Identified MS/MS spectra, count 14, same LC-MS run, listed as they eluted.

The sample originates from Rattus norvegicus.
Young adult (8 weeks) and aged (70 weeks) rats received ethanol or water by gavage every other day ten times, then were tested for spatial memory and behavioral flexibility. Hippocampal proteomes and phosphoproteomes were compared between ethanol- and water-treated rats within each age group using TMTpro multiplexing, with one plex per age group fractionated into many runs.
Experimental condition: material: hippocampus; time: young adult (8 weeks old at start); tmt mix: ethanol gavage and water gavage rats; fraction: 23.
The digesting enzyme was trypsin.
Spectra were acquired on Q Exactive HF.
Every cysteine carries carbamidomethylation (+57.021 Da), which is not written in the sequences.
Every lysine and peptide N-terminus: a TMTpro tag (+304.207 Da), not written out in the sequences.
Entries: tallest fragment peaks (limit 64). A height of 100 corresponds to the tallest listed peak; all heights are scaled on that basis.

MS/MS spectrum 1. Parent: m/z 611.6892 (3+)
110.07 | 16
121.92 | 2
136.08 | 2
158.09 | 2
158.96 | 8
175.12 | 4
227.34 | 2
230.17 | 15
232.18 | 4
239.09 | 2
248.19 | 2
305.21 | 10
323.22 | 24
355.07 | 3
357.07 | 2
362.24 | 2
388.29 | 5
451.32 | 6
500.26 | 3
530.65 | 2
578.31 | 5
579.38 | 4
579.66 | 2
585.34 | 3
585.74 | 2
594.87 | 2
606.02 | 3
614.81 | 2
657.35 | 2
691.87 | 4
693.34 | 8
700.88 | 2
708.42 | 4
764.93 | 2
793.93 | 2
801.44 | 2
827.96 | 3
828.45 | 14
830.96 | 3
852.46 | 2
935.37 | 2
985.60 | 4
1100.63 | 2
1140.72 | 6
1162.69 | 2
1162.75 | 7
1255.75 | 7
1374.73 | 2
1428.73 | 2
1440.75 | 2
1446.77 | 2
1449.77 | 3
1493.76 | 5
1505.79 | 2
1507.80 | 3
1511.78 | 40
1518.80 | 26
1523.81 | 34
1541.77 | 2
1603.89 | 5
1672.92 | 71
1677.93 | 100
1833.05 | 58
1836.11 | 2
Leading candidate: GTDDKEQK
Confidence in the match: high, 90%
Modified residues: only the fixed ones
Precursor neutral mass: 1832.046 Da
Annotated peaks: 305.21: tag ion; 362.24: b1; 451.32: y1; 578.31: b3; 579.38: y2; 691.87: b7^2+; 693.34: b4; 708.42: y3; 1140.72: y4; 1255.75: y5; 1833.05: precursor

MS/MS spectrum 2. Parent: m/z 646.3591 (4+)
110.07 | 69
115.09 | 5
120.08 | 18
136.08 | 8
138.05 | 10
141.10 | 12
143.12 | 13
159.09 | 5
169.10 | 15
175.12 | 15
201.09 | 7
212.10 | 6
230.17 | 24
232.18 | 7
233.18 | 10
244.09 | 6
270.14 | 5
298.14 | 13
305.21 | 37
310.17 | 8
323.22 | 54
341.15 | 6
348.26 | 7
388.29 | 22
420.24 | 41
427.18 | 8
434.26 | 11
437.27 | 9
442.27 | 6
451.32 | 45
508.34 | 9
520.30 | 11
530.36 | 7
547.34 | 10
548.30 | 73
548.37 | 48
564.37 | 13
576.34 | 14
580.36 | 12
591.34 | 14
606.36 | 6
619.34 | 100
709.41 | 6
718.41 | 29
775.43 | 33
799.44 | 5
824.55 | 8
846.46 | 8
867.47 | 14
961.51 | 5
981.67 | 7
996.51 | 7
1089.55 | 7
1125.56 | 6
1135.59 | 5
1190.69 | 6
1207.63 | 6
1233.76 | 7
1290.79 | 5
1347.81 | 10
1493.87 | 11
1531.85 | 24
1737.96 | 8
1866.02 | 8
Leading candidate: DQAVGAGGEFGGHDKPK
Confidence in the match: very high, 99%
Modified residues: only the fixed ones
Species: Rattus norvegicus
Precursor neutral mass: 2581.407 Da
Annotated peaks: 110.07: imm(H); 120.08: imm(F); 244.09: int(GGE); 305.21: tag ion; 420.24: b1; 451.32: y1; 520.30: a2; 530.36: y2-H2O; 548.30: b2; 548.37: y2; 591.34: a3; 619.34: b3; 718.41: b4; 775.43: b5; 846.46: b6; 1089.55: b9; 1493.87: y8

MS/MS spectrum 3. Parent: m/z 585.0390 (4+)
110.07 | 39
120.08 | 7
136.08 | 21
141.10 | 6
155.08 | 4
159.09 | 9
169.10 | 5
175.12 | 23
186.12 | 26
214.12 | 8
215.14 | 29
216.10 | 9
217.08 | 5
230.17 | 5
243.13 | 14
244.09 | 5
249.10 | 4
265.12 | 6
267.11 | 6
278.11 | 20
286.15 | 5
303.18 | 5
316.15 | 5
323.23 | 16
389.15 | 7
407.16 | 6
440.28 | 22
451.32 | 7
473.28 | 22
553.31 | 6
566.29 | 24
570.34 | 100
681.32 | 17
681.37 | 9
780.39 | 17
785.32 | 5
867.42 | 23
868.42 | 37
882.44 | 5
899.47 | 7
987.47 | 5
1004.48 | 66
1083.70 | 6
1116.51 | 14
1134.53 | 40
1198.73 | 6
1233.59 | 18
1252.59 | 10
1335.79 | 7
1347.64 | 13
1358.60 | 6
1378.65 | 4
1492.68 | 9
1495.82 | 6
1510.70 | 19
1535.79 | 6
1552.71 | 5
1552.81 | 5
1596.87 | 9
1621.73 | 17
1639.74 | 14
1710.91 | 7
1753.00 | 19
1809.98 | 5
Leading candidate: NEEQHFYWGGSQPGIQR
Confidence in the match: very high, 99%
Modified residues: only the fixed ones
Species: Rattus norvegicus
Precursor neutral mass: 2336.127 Da
Annotated peaks: 110.07: imm(H); 120.08: imm(F); 136.08: imm(Y); 159.09: imm(W); 175.12: y1; 286.15: y2-NH3; 303.18: y2; 473.28: y4; 553.31: y5-NH3; 570.34: y5; 681.37: y6-NH3; 882.44: y9-NH3; 899.47: y9; 1252.59: b7; 1378.65: y12-NH3; 1552.71: b10; 1621.73: b11-H2O; 1639.74: b11

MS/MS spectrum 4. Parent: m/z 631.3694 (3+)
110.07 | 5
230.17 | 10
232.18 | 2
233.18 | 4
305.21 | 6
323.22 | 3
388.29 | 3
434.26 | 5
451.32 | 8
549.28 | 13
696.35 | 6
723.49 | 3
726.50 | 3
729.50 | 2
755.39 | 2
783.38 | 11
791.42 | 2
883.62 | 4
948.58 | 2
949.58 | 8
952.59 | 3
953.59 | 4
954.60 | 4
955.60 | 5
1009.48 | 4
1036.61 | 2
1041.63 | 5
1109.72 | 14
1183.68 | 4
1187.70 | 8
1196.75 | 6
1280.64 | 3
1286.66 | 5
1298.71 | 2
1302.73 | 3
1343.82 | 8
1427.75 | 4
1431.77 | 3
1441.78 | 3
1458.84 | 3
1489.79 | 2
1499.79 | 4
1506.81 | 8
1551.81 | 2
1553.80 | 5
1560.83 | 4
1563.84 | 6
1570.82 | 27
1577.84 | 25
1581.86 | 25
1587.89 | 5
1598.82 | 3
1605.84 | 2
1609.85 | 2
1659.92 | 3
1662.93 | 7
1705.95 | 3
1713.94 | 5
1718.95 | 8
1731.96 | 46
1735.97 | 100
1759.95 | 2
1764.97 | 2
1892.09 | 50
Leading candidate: EDFSPEKK
Confidence in the match: very high, 99%
Modified residues: only the fixed ones
Species: Rattus norvegicus
Precursor neutral mass: 1891.086 Da
Annotated peaks: 305.21: tag ion; 434.26: b1; 451.32: y1; 549.28: b2; 696.35: b3; 755.39: a4; 783.38: b4; 883.62: y2; 1009.48: b6; 1109.72: y4; 1196.75: y5; 1343.82: y6; 1441.78: b7; 1458.84: y7; 1892.09: precursor

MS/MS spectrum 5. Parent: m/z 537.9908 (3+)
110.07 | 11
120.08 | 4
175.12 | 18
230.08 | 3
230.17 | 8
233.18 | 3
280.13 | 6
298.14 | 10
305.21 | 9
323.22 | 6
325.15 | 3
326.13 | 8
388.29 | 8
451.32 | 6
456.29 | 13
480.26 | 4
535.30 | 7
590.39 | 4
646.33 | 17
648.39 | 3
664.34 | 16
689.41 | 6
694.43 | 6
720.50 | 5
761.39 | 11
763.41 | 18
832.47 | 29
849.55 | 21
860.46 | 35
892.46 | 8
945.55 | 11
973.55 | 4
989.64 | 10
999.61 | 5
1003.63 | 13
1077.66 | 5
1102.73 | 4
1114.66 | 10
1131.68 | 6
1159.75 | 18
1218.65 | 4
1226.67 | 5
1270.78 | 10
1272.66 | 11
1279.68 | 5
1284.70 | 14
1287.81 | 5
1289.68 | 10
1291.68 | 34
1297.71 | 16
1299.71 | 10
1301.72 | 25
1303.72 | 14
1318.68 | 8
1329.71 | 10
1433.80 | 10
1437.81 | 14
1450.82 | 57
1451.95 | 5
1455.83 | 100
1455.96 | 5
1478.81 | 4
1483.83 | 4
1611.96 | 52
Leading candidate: TELDELKR
Confidence in the match: high, 90%
Modified residues: only the fixed ones
Species: Rattus norvegicus
Precursor neutral mass: 1610.951 Da
Annotated peaks: 175.12: y1; 305.21: tag ion; 535.30: b2; 590.39: y2-NH3; 648.39: b3; 720.50: y3; 763.41: b4; 849.55: y4; 892.46: b5; 1077.66: y6; 1611.96: precursor

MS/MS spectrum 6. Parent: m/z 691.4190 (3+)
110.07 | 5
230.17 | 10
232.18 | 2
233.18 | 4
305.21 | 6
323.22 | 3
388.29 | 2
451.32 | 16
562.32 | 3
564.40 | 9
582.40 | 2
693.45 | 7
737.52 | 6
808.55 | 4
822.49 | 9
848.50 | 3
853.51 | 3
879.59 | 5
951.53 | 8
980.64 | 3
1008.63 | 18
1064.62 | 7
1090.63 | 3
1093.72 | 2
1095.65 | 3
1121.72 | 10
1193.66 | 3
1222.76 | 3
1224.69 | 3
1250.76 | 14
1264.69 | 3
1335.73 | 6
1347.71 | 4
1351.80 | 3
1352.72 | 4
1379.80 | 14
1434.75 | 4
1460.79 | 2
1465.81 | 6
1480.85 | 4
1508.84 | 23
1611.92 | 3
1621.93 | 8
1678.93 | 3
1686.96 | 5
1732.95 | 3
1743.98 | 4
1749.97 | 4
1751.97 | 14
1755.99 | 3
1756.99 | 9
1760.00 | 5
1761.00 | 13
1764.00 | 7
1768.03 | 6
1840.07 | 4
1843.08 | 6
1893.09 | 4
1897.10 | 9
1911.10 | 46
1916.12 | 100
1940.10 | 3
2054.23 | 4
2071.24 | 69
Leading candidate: KAAELEEELK
Confidence in the match: very high, 99%
Modified residues: only the fixed ones
Species: Rattus norvegicus
Precursor neutral mass: 2071.235 Da
Annotated peaks: 305.21: tag ion; 451.32: y1; 564.40: y2; 693.45: y3; 737.52: b1; 808.55: b2; 822.49: y4; 879.59: b3; 951.53: y5; 980.64: a4; 1008.63: b4; 1064.62: y6; 1093.72: a5; 1121.72: b5; 1193.66: y7; 1222.76: a6; 1250.76: b6; 1264.69: y8; 1335.73: y9; 1351.80: a7; 1379.80: b7; 1480.85: a8; 1508.84: b8; 1621.93: b9

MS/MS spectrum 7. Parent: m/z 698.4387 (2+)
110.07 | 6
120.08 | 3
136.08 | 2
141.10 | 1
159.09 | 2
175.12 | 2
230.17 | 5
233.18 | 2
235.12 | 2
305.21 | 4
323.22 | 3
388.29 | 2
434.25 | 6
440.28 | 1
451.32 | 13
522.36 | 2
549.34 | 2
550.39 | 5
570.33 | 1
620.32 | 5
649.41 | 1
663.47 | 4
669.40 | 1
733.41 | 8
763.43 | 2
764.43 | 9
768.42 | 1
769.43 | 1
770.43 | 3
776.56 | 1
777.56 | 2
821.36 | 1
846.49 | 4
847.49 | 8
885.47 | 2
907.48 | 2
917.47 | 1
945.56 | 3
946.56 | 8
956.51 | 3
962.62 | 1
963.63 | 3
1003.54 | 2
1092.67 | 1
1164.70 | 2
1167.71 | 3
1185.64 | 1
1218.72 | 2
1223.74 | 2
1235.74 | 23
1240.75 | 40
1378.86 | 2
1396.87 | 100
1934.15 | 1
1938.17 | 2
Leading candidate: EGELLVK
Confidence in the match: very high, 98%
Modified residues: only the fixed ones
Species: Rattus norvegicus
Precursor neutral mass: 1394.863 Da
Annotated peaks: 305.21: tag ion; 434.25: b1; 451.32: y1; 550.39: y2; 620.32: b3; 663.47: y3; 733.41: b4; 776.56: y4; 846.49: b5; 945.56: b6; 962.62: y6

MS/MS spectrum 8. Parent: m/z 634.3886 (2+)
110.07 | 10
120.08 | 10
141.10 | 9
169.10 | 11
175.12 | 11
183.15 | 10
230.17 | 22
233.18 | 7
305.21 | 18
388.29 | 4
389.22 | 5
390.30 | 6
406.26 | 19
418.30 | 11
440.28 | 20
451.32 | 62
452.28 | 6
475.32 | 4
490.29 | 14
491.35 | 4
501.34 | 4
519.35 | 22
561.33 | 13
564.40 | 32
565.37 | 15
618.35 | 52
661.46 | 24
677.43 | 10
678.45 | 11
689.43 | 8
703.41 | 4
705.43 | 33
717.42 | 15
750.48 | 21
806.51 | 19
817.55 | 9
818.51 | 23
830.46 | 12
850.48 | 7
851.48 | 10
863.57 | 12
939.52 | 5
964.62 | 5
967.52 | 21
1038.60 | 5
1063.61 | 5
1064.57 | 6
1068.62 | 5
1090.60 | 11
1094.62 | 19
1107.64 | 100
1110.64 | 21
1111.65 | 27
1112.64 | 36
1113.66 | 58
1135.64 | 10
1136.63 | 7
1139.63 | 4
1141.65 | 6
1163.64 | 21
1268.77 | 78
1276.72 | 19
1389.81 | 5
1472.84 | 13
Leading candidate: IFLQVTSR
Confidence in the match: high, 90%
Modified residues: only the fixed ones
Species: Rattus norvegicus
Precursor neutral mass: 1266.763 Da
Annotated peaks: 120.08: imm(F); 175.12: y1; 305.21: tag ion; 390.30: a1; 418.30: b1; 565.37: b2; 678.45: b3; 703.41: y6; 806.51: b4; 850.48: y7

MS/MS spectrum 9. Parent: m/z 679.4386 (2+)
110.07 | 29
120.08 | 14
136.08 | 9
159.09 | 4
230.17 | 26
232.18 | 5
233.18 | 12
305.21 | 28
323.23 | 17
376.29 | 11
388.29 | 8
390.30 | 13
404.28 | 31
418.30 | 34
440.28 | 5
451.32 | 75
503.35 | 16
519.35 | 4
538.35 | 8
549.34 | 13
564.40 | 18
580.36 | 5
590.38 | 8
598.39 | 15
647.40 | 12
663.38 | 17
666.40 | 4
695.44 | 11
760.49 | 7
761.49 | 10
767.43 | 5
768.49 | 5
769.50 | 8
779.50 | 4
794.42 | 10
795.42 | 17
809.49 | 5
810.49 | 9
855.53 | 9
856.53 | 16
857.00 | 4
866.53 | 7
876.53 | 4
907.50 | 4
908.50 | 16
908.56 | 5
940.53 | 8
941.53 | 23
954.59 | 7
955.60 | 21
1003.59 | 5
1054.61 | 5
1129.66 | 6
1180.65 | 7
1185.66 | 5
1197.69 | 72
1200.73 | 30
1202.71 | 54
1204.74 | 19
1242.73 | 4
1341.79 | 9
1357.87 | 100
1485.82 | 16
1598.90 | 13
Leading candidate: VVSGLFK
Confidence in the match: very high, 99%
Modified residues: only the fixed ones
Species: Rattus norvegicus
Precursor neutral mass: 1356.863 Da
Annotated peaks: 120.08: imm(F); 305.21: tag ion; 376.29: a1; 404.28: b1; 451.32: y1; 503.35: b2; 590.38: b3; 598.39: y2; 647.40: b4; 760.49: b5; 768.49: y4; 855.53: y5; 954.59: y6; 1357.87: precursor

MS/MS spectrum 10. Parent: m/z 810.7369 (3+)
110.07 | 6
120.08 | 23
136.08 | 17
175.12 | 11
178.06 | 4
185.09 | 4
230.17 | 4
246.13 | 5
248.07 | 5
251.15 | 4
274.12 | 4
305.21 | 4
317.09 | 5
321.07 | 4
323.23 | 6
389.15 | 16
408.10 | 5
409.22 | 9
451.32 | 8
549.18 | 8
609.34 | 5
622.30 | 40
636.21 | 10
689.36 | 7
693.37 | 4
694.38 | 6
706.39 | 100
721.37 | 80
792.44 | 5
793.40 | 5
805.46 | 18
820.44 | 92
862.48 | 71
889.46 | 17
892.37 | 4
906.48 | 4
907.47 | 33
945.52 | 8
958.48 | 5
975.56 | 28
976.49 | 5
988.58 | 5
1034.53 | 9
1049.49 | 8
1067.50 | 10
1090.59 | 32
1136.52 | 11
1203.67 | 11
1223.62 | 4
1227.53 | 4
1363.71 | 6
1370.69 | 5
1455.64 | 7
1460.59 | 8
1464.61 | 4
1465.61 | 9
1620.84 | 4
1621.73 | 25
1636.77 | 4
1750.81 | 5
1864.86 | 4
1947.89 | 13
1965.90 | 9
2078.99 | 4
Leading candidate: SDDVVSCCLDLGVPSISFR
Confidence in the match: very high, 99%
Modified residues: only the fixed ones
Precursor neutral mass: 2429.189 Da
Annotated peaks: 120.08: imm(F); 175.12: y1; 185.09: int(PS); 246.13: int(CL-CO); 248.07: int(SC); 274.12: int(CL); 305.21: tag ion; 321.07: int(CC); 389.15: int(CLD); 408.10: int(SCC); 409.22: y3; 549.18: int(CCLD); 609.34: y5; 622.30: b3; 689.36: y6-NH3; 693.37: a4; 706.39: y6; 721.37: b4; 792.44: a5; 805.46: y7; 820.44: b5; 862.48: y8; 889.46: b6-H2O; 907.47: b6; 975.56: y9; 1049.49: b7-H2O; 1067.50: b7; 1090.59: y10; 1203.67: y11; 1227.53: b8; 1363.71: y12; 1455.64: b10

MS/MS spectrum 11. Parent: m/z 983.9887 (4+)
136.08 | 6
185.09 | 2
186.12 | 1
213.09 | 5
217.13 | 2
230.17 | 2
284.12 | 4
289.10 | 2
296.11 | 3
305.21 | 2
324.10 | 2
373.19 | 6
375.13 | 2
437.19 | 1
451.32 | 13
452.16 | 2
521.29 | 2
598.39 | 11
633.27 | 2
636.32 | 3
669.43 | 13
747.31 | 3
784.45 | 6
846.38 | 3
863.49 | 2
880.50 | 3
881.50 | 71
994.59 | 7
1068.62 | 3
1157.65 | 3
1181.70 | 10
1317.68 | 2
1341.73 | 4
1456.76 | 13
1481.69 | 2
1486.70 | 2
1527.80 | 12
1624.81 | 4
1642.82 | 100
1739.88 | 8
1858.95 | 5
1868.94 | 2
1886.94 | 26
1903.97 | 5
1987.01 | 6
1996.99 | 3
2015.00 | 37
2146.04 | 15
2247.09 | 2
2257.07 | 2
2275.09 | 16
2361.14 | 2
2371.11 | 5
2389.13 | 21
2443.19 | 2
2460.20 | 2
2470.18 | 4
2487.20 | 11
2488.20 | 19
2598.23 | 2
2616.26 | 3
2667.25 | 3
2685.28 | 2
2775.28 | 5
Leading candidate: TDDKICDADPFQMENVQCYLPDAFK
Confidence in the match: very high, 99%
Modified residues: only the fixed ones
Species: Rattus norvegicus
Precursor neutral mass: 3931.926 Da
Annotated peaks: 136.08: imm(Y); 185.09: int(DP-CO); 213.09: int(DP); 284.12: int(ADP); 289.10: int(QC); 296.11: int(CY-CO); 305.21: tag ion; 324.10: int(CY); 373.19: int(PFQ); 375.13: int(MEN); 437.19: int(CYL); 451.32: y1; 452.16: int(QCY); 521.29: b2; 598.39: y2; 633.27: int(PFQME); 636.32: b3; 669.43: y3; 747.31: int(PFQMEN); 784.45: y4; 863.49: y5-H2O; 881.50: y5; 994.59: y6; 1068.62: b4; 1157.65: y7; 1181.70: b5; 1317.68: y8; 1341.73: b6; 1456.76: b7; 1527.80: b8; 1624.81: b9-H2O; 1642.82: b9; 1739.88: b10; 1858.95: a11; 1868.94: b11-H2O; 1886.94: b11; 1987.01: a12; 1996.99: b12-H2O; 2015.00: b12; 2146.04: b13; 2247.09: a14; 2257.07: b14-H2O; 2275.09: b14; 2361.14: a15; 2371.11: b15-H2O; 2389.13: b15; 2460.20: a16; 2470.18: b16-H2O; 2488.20: b16; 2598.23: b17-H2O; 2616.26: b17

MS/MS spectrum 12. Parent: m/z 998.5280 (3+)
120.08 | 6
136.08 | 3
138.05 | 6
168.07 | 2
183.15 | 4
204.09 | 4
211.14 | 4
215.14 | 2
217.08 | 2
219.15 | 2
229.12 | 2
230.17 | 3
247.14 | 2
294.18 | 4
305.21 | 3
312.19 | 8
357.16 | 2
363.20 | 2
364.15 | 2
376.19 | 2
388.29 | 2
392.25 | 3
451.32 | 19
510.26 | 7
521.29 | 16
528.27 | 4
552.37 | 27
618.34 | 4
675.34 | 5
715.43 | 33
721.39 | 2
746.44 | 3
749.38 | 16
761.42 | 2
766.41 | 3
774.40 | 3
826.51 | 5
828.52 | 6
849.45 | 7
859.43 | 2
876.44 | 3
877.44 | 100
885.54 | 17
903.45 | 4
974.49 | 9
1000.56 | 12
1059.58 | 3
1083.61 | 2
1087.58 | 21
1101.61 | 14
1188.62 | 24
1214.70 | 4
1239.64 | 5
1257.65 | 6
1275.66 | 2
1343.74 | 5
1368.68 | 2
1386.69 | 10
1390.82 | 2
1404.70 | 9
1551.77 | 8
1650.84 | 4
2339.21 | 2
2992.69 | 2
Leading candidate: SEPMQPLTSEFVELTDGLYTK
Confidence in the match: very high, 99%
Modified residues: only the fixed ones
Species: Rattus norvegicus
Precursor neutral mass: 2992.562 Da
Annotated peaks: 120.08: imm(F); 136.08: imm(Y); 183.15: int(PL-CO); 211.14: int(PL); 215.14: int(LT); 217.08: int(SE); 219.15: int(FV-CO); 229.12: int(VE); 247.14: int(FV); 294.18: int(PLT-H2O); 305.21: tag ion; 312.19: int(PLT); 357.16: int(PMQ); 364.15: int(SEF); 376.19: int(EFV); 392.25: b1; 451.32: y1; 521.29: b2; 528.27: int(PLTSE); 552.37: y2; 618.34: b3; 675.34: int(PLTSEF); 715.43: y3; 721.39: a4; 749.38: b4; 828.52: y4; 849.45: a5; 859.43: b5-H2O; 877.44: b5; 885.54: y5; 974.49: b6; 1000.56: y6; 1059.58: a7; 1083.61: y7-H2O; 1087.58: b7; 1101.61: y7; 1188.62: b8; 1214.70: y8; 1257.65: b9-H2O; 1275.66: b9; 1343.74: y9; 1386.69: b10-H2O; 1404.70: b10; 1551.77: b11; 1650.84: b12

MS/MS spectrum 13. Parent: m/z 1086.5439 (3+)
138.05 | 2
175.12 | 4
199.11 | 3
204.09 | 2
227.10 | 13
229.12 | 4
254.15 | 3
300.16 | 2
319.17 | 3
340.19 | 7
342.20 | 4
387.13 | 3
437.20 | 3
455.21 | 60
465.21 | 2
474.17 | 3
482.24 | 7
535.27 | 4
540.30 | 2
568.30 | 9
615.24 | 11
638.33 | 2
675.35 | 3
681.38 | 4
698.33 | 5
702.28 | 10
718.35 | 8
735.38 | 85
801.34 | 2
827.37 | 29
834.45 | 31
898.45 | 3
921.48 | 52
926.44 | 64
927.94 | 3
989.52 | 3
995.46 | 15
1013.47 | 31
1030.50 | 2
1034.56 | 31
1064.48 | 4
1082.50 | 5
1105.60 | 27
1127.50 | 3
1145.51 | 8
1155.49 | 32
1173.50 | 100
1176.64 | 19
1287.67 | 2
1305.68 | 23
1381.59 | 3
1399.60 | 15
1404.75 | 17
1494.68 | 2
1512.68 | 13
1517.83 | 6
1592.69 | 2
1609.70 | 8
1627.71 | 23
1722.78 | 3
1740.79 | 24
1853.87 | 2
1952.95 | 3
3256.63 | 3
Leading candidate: DDYEVSCPELDLLVEAALSVPGVYGSR
Confidence in the match: very high, 99%
Modified residues: only the fixed ones
Species: Rattus norvegicus
Precursor neutral mass: 3256.610 Da
Annotated peaks: 175.12: y1; 199.11: int(PE-CO); 227.10: int(PE); 229.12: int(EV); 254.15: int(VPG); 300.16: int(VEA); 319.17: y3; 340.19: int(PEL); 342.20: int(LDL); 387.13: int(CPE); 455.21: int(PELD); 465.21: y4-NH3; 474.17: int(SCPE); 482.24: y4; 535.27: b2; 568.30: int(PELDL); 638.33: y6; 681.38: int(PELDLL); 698.33: b3; 718.35: y7-NH3; 735.38: y7; 827.37: b4; 834.45: y8; 898.45: a5; 921.48: y9; 926.44: b5; 995.46: b6-H2O; 1013.47: b6; 1034.56: y10; 1105.60: y11; 1145.51: a7; 1155.49: b7-H2O; 1173.50: b7; 1176.64: y12; 1287.67: y13-H2O; 1305.68: y13; 1381.59: b9-H2O; 1399.60: b9; 1404.75: y14; 1494.68: b10-H2O; 1512.68: b10; 1517.83: y15; 1609.70: b11-H2O; 1627.71: b11; 1722.78: b12-H2O; 1740.79: b12; 1853.87: b13; 1952.95: b14

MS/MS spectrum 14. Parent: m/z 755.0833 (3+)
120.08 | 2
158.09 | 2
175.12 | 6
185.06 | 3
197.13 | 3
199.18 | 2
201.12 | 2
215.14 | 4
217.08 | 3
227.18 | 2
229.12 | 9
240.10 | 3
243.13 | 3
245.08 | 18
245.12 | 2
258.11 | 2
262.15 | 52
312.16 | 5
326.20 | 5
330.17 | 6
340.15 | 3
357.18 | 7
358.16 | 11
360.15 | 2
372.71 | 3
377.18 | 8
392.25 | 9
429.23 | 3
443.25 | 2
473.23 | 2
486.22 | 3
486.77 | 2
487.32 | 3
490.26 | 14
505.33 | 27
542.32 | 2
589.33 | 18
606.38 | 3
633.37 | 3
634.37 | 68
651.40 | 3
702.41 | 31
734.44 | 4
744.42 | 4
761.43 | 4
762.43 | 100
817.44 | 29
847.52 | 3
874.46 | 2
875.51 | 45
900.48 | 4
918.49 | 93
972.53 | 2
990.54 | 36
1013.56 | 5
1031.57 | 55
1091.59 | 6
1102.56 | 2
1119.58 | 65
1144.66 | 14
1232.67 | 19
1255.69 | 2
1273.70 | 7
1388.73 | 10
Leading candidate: SLEQLDELITDLVIDSR
Confidence in the match: very high, 99%
Modified residues: only the fixed ones
Precursor neutral mass: 2262.228 Da
Annotated peaks: 158.09: y1-NH3; 175.12: y1; 197.13: int(IT-H2O); 199.18: int(LI-CO); 201.12: int(LD-CO); 215.14: int(IT); 217.08: int(TD); 227.18: int(LI); 229.12: int(LD); 240.10: int(EQ-H2O); 243.13: int(LE); 245.08: int(DE); 245.12: y2-NH3; 258.11: int(EQ); 262.15: y2; 312.16: int(ITD-H2O); 330.17: int(ITD); 340.15: int(LDE-H2O); 357.18: int(QLD); 358.16: int(LDE); 360.15: y3-NH3; 377.18: y3; 392.25: b1; 429.23: int(TDLV); 443.25: int(LITD); 473.23: y4-NH3; 486.22: int(EQLD); 487.32: b2-H2O; 490.26: y4; 505.33: b2; 589.33: y5; 606.38: a3; 634.37: b3; 702.41: y6; 734.44: a4; 744.42: b4-H2O; 762.43: b4; 817.44: y7; 847.52: a5; 875.51: b5; 900.48: y8-H2O; 918.49: y8; 972.53: b6-H2O; 990.54: b6; 1013.56: y9-H2O; 1031.57: y9; 1091.59: a7; 1102.56: b7-NH3; 1119.58: b7; 1144.66: y10; 1232.67: b8; 1255.69: y11-H2O; 1273.70: y11; 1388.73: y12